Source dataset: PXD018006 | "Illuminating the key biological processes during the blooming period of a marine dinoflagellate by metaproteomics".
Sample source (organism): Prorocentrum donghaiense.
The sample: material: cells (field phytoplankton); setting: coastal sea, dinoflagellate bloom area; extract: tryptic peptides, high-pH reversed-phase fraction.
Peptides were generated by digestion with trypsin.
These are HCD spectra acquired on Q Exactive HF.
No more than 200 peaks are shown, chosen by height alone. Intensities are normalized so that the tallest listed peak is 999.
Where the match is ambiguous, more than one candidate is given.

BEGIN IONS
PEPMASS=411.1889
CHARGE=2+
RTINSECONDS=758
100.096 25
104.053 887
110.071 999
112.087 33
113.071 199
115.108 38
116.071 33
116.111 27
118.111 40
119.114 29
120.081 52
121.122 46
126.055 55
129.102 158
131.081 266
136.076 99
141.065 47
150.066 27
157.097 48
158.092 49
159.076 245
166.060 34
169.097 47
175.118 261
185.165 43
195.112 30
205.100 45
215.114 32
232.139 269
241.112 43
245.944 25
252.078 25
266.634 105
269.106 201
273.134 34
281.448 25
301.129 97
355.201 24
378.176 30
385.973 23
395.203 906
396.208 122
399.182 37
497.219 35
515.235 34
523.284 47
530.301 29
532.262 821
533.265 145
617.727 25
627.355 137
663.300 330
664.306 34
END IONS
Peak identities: 175.118 -> y1 +R; 232.139 -> y2 +G; 395.203 -> y3 +Y; 532.262 -> y4 +H; 266.634 -> y4^2; 663.300 -> y5 +M; 159.076 -> b2 +GT; 158.092 -> y1-NH3; 215.114 -> y2-NH3; 378.176 -> y3-NH3; 515.235 -> y4-NH3; 141.065 -> b2-H2O; 131.081 -> a2; 241.112 -> MH-CO internal; 269.106 -> MH internal; 273.134 -> HY-CO internal; 301.129 -> HY internal; 104.053 -> imm(M); 110.071 -> imm(H); 112.087 -> imm(R-NH3); 136.076 -> imm(Y); 396.208 -> y3 iso1; 533.265 -> y4 iso1; 664.306 -> y5 iso1
What it could be: {"GTMHYGR": "almost certain"}
PTMs: none
Formula: C34H52N12O10S
Precursor error: -2.1 ppm
Explained intensity: 81%
Bond coverage: 5 of 6
Source protein: HEAT repeat-containing protein 1 (PCOR1329_LOCUS39104, A0ABN9THF1)
Residues: 2920-2926
Measured neutral mass: 820.363 Da
Residues whose order the peaks leave open: G1-T2